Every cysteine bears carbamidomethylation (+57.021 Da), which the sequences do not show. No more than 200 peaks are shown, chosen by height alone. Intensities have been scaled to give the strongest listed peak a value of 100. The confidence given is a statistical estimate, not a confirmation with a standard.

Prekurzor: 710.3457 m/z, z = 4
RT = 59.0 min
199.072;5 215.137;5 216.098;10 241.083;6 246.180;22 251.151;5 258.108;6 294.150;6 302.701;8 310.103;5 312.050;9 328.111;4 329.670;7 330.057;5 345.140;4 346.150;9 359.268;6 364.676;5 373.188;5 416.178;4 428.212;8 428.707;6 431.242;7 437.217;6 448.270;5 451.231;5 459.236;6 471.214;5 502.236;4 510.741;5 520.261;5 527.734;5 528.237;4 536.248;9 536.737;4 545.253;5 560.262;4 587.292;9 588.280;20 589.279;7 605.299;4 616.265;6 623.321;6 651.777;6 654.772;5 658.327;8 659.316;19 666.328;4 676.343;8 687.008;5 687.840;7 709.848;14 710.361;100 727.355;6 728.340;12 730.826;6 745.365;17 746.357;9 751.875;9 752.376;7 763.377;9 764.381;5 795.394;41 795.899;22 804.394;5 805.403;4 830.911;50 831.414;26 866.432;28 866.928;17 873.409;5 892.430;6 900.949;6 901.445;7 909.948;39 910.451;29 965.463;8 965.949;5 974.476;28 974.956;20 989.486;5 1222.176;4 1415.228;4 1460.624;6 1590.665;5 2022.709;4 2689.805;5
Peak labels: 830.91 y14++, 795.39 y13++, 909.95 y16++, 910.45 y16++ iso1, 866.43 y15++, 974.48 y17++, 831.41 y14++ iso1, 246.18 y2+, 795.90 y13++ iso1, 588.28 b5-NH3+, 659.32 b6-NH3+, 745.37 y20+++, 866.93 y15++ iso1, 216.10 int SQ, 763.38 b7+, 587.29 b5-H2O+, 751.88 y12++, 346.15 b3-NH3+, 746.36 b7-NH3+, 676.34 b6+, 658.33 b6-H2O+, 965.46 y17-H2O++, 752.38 y12++ iso1, 901.45 y16-H2O++ iso1, 687.84 y11++, 329.67 b6-H2O++, 589.28 b5-NH3+ iso1, 359.27 y3+, 294.15 b5-H2O++, 437.22 b8-H2O++, 900.95 y16-H2O++, 258.11 int QE, 623.32 y10++, 459.24 b4-NH3+, 451.23 int HLEA, 764.38 b7+ iso1, 251.15 int HL, 545.25 b10-H2O++, 510.74 b9++, 873.41 b8-H2O+, 373.19 b7-H2O++, 965.95 y17-NH3++, 502.24 b9-NH3++, 416.18 int EASQ, 345.14 int SQE, 605.30 b5+
First choice: QPHLEASQESAASQEQREESQEIVK
Conf.: high, 99%
Mods: none; Calculated mass: 2837.3428 Da; Mass error: +3.8 ppm; Backbone bonds with an ion: 13 of 24; Species: Caenorhabditis elegans; Precursor neutral mass: 2837.354 Da

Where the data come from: The study's record names Caenorhabditis elegans and Homo sapiens. The enzyme used for digestion was trypsin. Run on Q Exactive HF, fragmented with HCD.